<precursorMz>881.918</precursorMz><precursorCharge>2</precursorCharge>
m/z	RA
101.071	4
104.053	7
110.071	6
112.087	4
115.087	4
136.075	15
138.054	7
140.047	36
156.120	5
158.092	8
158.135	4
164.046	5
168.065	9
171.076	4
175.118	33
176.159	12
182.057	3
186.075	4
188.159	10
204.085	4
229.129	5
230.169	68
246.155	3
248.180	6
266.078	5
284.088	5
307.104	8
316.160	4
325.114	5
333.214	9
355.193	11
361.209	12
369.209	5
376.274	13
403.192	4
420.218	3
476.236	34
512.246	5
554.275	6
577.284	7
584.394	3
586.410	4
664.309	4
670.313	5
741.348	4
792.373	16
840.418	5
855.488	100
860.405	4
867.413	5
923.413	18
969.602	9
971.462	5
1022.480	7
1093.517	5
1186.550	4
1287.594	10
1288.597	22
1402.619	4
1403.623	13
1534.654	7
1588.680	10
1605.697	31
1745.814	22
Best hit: (+229.16)-MDTSQMVASYSSAR
Certainty: 99%
Alternative assignments: none found
Modified residues: a TMT 6/10/11-plex tag on the N-terminus
Molecular formula: C69[13C]4H120N19[15N]O26S2
Calculated mass: 1761.8229 Da
Backbone bonds with an ion: 11 of 13
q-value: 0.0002
Residues the ladder does not order: S9-Y10
Identified fragments: 175.12 y1; 246.16 y2; 420.22 y4; 670.31 y6; 741.35 y7; 840.42 y8; 971.46 y9; 1186.55 y11; 1287.59 y12; 1402.62 y13; 361.21 b1; 476.24 b2; 577.28 b3; 664.31 b4; 792.37 b5; 923.41 b6; 1022.48 b7; 1093.52 b8; 158.09 y1-NH3; 229.13 y2-NH3; 316.16 y3-NH3; 403.19 y4-NH3; 333.21 a1; 101.07 imm Q; 104.05 imm M; 112.09 imm R-NH3; 136.08 imm Y; 230.17 tag ion

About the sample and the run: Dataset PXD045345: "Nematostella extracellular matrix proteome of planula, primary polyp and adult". The sample material stems from Nematostella vectensis. The sample: material: decellularized mesoglea (extracellular matrix). Cleavage enzyme: trypsin. Measurements were performed with Q Exactive as the instrument.